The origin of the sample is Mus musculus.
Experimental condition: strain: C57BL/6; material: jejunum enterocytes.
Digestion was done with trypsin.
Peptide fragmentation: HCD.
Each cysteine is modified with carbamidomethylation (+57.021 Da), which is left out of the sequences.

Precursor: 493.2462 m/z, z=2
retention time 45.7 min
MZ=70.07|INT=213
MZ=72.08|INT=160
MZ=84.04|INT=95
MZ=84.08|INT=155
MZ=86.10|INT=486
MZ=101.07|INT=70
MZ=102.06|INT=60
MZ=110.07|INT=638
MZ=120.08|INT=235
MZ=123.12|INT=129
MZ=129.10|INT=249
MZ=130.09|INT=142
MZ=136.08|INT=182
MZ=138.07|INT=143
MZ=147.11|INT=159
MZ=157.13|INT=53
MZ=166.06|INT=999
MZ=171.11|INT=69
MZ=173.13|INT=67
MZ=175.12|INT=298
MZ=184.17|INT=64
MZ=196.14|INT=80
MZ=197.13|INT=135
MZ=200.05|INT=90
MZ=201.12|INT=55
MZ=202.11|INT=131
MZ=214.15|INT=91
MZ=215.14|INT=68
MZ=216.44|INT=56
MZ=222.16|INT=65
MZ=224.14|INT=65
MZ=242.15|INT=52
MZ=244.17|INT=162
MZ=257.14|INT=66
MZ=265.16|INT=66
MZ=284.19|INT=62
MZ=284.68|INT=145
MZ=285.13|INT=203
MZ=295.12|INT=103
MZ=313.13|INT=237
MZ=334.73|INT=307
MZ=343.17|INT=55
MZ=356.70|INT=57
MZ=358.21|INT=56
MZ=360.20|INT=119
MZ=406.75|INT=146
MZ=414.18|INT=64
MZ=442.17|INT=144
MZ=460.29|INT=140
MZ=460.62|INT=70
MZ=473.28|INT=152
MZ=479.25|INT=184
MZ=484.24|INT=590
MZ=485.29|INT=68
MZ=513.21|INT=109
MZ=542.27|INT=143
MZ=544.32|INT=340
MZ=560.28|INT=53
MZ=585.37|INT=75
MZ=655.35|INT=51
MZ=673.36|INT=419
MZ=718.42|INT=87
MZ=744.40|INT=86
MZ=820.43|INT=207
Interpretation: (+27.99)-HFEALANR
Est. probability: 90%
Precursor error: +0.1 ppm
From protein: Protein transport protein Sec23A (Sec23a, Q01405)
Measured neutral mass: 984.478 Da
Order not fixed by the main ion series: A6-N7
Ions assigned: 175.12 [y1] | 360.20 [y3] | 473.28 [y4] | 544.32 [y5] | 673.36 [y6] | 820.43 [y7] | 166.06 [b1] | 313.13 [b2] | 442.17 [b3] | 513.21 [b4] | 343.17 [y3-NH3] | 655.35 [y6-H2O] | 295.12 [b2-H2O] | 138.07 [a1] | 285.13 [a2] | 414.18 [a3] | 484.24 [parent-H2O 2+] | 84.04 [immonium E-H2O] | 86.10 [immonium L/I] | 102.06 [immonium E] | 110.07 [immonium H] | 120.08 [immonium F]